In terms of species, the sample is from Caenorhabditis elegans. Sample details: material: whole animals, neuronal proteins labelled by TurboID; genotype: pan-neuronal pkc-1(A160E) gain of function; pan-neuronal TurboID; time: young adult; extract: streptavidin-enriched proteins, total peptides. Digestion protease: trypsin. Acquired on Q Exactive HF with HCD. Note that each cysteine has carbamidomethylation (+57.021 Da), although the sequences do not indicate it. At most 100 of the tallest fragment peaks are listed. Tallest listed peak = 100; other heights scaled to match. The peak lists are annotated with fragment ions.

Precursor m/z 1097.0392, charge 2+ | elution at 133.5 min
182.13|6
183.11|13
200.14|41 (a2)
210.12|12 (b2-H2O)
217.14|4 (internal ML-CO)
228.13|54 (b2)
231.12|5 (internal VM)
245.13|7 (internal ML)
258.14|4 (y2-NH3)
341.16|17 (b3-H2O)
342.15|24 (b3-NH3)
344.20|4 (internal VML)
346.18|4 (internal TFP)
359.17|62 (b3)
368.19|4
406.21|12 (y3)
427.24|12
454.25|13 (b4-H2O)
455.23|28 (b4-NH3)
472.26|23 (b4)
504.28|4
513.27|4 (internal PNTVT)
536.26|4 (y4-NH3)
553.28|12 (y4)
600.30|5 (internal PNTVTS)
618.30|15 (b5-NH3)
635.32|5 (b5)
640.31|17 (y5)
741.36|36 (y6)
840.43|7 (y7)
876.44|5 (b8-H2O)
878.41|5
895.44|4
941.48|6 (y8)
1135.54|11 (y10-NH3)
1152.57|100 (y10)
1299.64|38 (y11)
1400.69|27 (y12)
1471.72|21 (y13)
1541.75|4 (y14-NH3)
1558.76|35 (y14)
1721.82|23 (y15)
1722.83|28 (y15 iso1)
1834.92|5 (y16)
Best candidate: QVMLYSATFPNTVTSFMQK
Reliability: 99%
PTMs: none; Elemental formula: C99H153N23O29S2; Theoretical neutral mass: 2192.0646 Da; Error: -0.3 ppm; Intensity explained: 94%; Bonds covered: 14 of 18; Source protein: ATP-dependent RNA helicase cgh-1 (cgh-1, Q95YF3); Observed mass: 2192.064 Da; Order not fixed by the main ion series: Q1-V2, P10-N11, M17-K19